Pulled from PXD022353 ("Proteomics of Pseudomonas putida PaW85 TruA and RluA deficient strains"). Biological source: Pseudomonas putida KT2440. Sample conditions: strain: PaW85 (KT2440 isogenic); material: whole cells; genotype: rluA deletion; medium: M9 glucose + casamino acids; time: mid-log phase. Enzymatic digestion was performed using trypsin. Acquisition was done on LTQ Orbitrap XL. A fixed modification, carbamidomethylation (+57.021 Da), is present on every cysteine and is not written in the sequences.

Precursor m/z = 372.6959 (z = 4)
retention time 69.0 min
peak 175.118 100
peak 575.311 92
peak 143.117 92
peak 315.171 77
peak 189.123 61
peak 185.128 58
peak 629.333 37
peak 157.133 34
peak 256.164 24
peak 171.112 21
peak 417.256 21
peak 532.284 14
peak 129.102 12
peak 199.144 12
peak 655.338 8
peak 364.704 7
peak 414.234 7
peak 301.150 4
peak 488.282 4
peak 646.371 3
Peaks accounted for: 175.118 y1+; 417.256 y4+; 532.284 y5+; 364.704 y7++; 301.150 b3+; 414.234 b4+
Matches:
1. KGDLTNMVPDGKGR - almost certain
Modified residues: none
Theoretical neutral mass: 1486.7562 Da
Share of listed intensity explained: 22%
Bonds covered: 6 of 13
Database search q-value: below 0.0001
Source protein: Large ribosomal subunit assembly factor BipA (typA, Q88CY5)
Residues: 423-436
Taxon: Pseudomonas putida